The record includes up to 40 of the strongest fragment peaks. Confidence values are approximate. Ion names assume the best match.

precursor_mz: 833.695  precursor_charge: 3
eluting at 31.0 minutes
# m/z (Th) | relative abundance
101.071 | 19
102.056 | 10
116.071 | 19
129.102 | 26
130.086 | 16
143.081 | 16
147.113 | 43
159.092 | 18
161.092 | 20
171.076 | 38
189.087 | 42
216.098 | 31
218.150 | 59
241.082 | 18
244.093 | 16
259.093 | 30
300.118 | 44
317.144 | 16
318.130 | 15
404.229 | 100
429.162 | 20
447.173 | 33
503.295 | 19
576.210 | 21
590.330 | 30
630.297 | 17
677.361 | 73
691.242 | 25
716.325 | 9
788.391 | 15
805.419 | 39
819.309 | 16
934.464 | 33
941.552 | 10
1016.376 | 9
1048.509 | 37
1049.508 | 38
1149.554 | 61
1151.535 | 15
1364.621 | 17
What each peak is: 147.11 [y1 +K] | 218.15 [y2 +A] | 404.23 [y3 +W] | 503.30 [y4 +V] | 590.33 [y5 +S] | 677.36 [y6 +S] | 805.42 [y7 +Q] | 934.46 [y8 +E] | 1048.51 [y9 +N] | 1149.55 [y10 +T] | 189.09 [b2 +ST] | 318.13 [b3 +E] | 447.17 [b4 +E] | 576.21 [b5 +E] | 691.24 [b6 +D] | 129.10 [y1-H2O] | 130.09 [y1-NH3] | 788.39 [y7-NH3] | 171.08 [b2-H2O] | 300.12 [b3-H2O] | 429.16 [b4-H2O] | 1016.38 [b10-H2O] | 161.09 [a2] | 216.10 [internal SQ] | 241.08 [internal EE-H2O] | 244.09 [internal DQ] | 259.09 [internal EE] | 317.14 [internal TSQ] | 101.07 [Q immonium] | 102.06 [E immonium] | 159.09 [W immonium] | 1049.51 [y9 isotope]
Sequence: STEEEDQGSATSQTNEQSSVWAK 99%
Modifications: none; Molecular formula: C100H155N29O46; Matched intensity: 90%; Bond coverage: 15 of 22; Species: Homo sapiens

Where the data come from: The specimen is from Homo sapiens. Sample details: strain: HEK293T; medium: DMEM with 10% fetal calf serum and 2 mM glutamine; method: Q Exactive, HCD, label-free. Protease used: trypsin. The experiment used HCD for fragmentation.